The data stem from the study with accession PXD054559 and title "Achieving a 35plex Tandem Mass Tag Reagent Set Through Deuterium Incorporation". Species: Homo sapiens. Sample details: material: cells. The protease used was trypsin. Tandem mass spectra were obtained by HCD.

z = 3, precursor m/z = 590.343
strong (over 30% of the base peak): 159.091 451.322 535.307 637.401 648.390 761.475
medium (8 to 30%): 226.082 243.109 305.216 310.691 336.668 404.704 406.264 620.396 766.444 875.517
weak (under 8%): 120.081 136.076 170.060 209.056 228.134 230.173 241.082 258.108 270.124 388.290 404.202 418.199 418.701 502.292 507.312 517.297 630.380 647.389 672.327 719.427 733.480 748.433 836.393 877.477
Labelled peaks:
- 451.322: y1 +K[TMTpro]
- 637.401: y2 +W
- 766.444: y3 +E
- 406.264: b1 +[TMTpro]-T
- 535.307: b2 +E
- 648.390: b3 +I
- 761.475: b4 +L
- 875.517: b5 +N
- 310.691: y2-NH3²⁺
- 748.433: y3-H2O
- 877.477: y4-NH3
- 517.297: b2-H2O
- 630.380: b3-H2O
- 507.312: a2
- 620.396: a3
- 733.480: a4
- 228.134: internal-LN
- 243.109: internal-NQ
- 258.108: internal-QE
- 159.091: imm W
- 305.216: intact tag
Proposed peptides:
1. [TMTpro]-TEILNQEWK[TMTpro] (prob. 99%)
Mods: a TMTpro tag on the N-terminus and a TMTpro tag on K9
Chemical formula: C68[13C]14H131N15[15N]4O23
Monoisotopic mass: 1768.0016 Da
Share of listed intensity explained: 82%
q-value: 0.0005
Species: Homo sapiens
Measured neutral mass: 1768.007 Da
Order not shown by the fragments: none